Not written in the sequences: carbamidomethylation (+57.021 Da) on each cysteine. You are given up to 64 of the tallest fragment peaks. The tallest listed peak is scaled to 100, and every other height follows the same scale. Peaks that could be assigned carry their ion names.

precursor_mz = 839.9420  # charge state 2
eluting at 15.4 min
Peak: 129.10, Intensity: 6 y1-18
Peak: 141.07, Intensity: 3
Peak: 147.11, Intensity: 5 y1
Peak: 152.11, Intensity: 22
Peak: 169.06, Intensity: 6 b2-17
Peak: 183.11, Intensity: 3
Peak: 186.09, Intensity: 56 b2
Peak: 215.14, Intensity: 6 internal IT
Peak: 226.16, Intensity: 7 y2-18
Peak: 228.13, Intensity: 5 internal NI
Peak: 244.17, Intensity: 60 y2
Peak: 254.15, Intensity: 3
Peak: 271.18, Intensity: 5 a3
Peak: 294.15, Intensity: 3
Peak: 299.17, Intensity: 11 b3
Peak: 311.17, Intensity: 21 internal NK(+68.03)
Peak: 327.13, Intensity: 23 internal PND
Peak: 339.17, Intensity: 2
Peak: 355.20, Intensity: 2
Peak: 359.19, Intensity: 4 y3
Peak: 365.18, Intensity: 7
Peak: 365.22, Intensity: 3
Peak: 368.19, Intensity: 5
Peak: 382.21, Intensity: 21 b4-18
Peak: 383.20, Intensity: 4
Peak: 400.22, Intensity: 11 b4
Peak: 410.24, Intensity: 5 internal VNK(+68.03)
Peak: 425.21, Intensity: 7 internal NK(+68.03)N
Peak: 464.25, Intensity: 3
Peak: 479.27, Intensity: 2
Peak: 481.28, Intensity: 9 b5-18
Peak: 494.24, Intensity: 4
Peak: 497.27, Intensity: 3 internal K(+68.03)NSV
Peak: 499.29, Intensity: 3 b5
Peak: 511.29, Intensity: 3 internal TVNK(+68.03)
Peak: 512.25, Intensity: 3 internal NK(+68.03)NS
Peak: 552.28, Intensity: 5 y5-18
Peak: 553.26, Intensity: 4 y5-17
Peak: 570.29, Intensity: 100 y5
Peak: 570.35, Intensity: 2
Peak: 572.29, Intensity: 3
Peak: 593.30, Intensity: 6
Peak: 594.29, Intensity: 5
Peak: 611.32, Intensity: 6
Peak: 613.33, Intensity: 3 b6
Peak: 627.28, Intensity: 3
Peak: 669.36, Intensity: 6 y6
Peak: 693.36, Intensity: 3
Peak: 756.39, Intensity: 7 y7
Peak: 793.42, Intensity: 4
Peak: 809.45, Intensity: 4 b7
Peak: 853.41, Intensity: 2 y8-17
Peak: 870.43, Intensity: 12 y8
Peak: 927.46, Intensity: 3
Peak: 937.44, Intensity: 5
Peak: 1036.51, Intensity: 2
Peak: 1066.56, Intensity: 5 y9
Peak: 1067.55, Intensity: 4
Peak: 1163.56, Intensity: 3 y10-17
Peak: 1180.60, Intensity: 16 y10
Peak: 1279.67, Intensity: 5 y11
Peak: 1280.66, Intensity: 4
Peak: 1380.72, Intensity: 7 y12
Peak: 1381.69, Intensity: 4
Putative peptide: ANITVNK(+68.03)NSVPNDPK
Estimated probability: 99%
Alternatives: nothing close
Modifications: crotonylation on K7; Calculated mass: 1677.8686 Da; Backbone bonds with an ion: 12 of 14; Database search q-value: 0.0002; Neutral mass: 1677.869 Da; Order taken from the database: A1-N2, P11-N12

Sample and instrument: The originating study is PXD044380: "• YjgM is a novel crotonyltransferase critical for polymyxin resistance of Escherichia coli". Organism of origin: Escherichia coli. The study asks whether lysine crotonylation occurs in Escherichia coli and how the crotonyltransferase YjgM affects polymyxin resistance through crotonylation of PmrA. Crotonylated peptides were enriched from whole-cell protein digests and analysed by LC-MS/MS. Only one wild-type run is deposited here. Experimental condition: material: whole-cell protein; genotype: wild type; extract: crotonyl-lysine peptide enrichment. Protease: trypsin. Peptides were fragmented with HCD and the spectra were recorded on Q Exactive.